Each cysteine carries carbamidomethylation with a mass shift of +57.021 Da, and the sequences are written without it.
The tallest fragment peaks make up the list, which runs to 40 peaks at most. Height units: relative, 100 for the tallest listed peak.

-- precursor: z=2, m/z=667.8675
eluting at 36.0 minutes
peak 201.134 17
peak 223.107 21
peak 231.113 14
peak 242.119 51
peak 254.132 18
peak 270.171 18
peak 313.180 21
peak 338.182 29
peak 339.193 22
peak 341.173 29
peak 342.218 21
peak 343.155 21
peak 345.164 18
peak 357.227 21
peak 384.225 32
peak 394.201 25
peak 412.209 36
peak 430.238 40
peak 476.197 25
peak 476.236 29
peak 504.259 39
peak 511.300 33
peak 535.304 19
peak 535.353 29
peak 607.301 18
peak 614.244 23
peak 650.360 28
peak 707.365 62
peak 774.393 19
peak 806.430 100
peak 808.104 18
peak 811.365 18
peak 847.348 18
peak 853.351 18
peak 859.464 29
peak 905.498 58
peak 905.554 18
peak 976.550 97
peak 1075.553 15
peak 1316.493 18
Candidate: SATVAVVGDGFIAK, probable
PTMs: none
Elemental formula: C60H99N15O19
Theoretical neutral mass: 1333.7242 Da
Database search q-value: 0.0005
Species: Corchorus olitorius
Order not fixed by the main ion series: S1-V4, G10-K14
What each peak is:
ion	m/z
b3-H2O	242.12
b4-H2O	341.17
b5-H2O	412.21
b5	430.24
b6-H2O	511.30
y5	535.30
y6	650.36
y7	707.37
y8	806.43
y9	905.50
y10	976.55

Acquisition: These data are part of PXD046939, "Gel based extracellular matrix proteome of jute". Sample species: Corchorus olitorius. The study builds a reference extracellular matrix (cell wall) proteome of jute seedlings, the stem-rot-susceptible cultivar O-4. The ECM fraction was purified by mechanical disruption and CaCl2 extraction, checked for purity against crude extract and supernatants on 1-D gels, and gel bands of the enriched fraction were identified by LC-MS/MS in three biological replicates. Sample details: strain: O-4; material: seedling. The protease used was trypsin. Instrument of acquisition: TripleTOF 6600.